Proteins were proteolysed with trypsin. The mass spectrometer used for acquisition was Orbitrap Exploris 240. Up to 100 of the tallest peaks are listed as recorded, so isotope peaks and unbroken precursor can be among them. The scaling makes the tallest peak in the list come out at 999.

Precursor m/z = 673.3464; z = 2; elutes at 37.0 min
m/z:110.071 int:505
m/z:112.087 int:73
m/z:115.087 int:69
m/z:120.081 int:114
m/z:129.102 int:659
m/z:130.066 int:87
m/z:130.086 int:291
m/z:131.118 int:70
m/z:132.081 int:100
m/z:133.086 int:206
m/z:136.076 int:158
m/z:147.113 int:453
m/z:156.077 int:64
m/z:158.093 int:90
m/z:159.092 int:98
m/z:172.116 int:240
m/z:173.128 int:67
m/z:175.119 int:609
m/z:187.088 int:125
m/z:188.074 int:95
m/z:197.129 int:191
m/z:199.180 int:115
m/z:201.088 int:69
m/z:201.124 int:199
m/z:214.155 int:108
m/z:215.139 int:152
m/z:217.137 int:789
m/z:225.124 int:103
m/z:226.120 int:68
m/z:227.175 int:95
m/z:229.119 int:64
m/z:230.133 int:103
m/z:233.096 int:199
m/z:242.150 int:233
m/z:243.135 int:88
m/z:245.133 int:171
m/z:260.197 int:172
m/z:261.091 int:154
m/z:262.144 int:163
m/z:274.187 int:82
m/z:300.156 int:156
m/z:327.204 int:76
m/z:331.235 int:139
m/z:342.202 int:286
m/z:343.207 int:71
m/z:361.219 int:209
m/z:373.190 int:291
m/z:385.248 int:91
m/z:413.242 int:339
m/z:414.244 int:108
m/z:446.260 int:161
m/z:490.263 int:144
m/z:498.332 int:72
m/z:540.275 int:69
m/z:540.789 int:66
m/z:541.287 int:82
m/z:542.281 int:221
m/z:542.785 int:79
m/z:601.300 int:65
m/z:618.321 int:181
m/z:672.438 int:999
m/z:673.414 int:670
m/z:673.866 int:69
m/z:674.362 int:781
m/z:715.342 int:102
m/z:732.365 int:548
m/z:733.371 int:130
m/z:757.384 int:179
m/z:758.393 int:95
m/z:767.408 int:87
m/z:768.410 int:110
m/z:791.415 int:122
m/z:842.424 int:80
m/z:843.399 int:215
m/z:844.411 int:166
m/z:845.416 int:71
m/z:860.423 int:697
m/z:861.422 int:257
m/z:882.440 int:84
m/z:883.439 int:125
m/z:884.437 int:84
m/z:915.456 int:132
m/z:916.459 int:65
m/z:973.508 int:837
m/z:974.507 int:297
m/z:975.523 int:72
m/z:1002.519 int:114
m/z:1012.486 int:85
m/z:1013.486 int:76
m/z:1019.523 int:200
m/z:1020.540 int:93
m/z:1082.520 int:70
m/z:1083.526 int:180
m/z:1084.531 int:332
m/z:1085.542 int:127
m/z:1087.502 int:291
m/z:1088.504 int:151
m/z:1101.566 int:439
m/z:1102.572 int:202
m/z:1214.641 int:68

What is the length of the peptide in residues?
Residues: 11.

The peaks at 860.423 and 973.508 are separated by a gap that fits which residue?
The residue mass of leucine or isoleucine (L/I) is 113.084, which matches the gap of 113.085.

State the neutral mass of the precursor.
1344.678 Da [(m/z − 1.00728) × 2].

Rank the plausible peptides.
MLQLQNQESVR 0.99

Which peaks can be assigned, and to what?
y1 (175.119), y2 (274.187), y3 (361.219), y4 (490.263), y5 (618.321), y6 (732.365), y7 (860.423), y8 (973.508), y9 (1101.566), y10 (1214.641), b2 (245.133), b3 (373.190), y1-NH3 (158.093), y3-H2O (343.207), y5-NH3 (601.300), y6-NH3 (715.342), y7-NH3 (843.399), y9-NH3 (1084.531), y9-H2O++ (542.281), a2 (217.137), imm. R-NH3 (112.087), y9-H2O++ isotope (542.785), y6 isotope (733.371), y7 isotope (861.422), y8 isotope (974.507), y9-NH3 isotope (1085.542), y9 isotope (1102.572)
Apparently also in the isolation window: AWGDASPEQEVR, charge 2, m/z 672.81; its peaks: y6 (757.384), y7 (844.411), y8 (915.456), y10 (1087.502)